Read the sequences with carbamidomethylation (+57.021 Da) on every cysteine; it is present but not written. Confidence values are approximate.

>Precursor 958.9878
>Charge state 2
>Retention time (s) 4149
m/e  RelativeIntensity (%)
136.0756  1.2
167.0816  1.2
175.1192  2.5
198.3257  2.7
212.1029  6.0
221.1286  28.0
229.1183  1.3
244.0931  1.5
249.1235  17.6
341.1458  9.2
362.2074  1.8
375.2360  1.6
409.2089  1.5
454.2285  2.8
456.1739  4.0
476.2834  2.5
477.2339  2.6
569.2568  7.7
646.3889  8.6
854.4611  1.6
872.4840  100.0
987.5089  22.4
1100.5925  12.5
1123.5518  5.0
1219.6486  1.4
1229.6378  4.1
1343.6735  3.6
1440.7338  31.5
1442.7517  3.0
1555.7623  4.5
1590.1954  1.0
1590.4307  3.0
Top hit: TFLDPNEIDPEGLTSLR, probability 99%
Modified residues: none
Calculated mass: 1915.9527 Da
Intensity explained: 93%
Cleavages seen: 12 of 16
Protein: Prolyl endopeptidase (W8GKU3)
Annotated peaks: y1 (175.1192), y3 (375.2360), y4 (476.2834), y6 (646.3889), y8 (872.4840), y9 (987.5089), y10 (1100.5925), y11 (1229.6378), y12 (1343.6735), y13 (1440.7338), y14 (1555.7623), b2 (249.1235), b3 (362.2074), b4 (477.2339), a2 (221.1286), internal PN (212.1029), internal LD (229.1183), internal NE (244.0931), internal PNE (341.1458), internal PNEI (454.2285), internal DPNE (456.1739), internal PNEID (569.2568)

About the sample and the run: Species: Schistosoma mansoni. The study maps the proteins of the esophagus and gut of adult Schistosoma mansoni to find vaccine candidates targeted by protective immunity. Dissected esophageal fragments and male heads were compared by shotgun proteomics with the posterior third of the male body, used as a reference proteome for relative quantification. Sample conditions: material: esophageal fragment; time: adult, 45 days after mouse infection. The digesting enzyme was trypsin.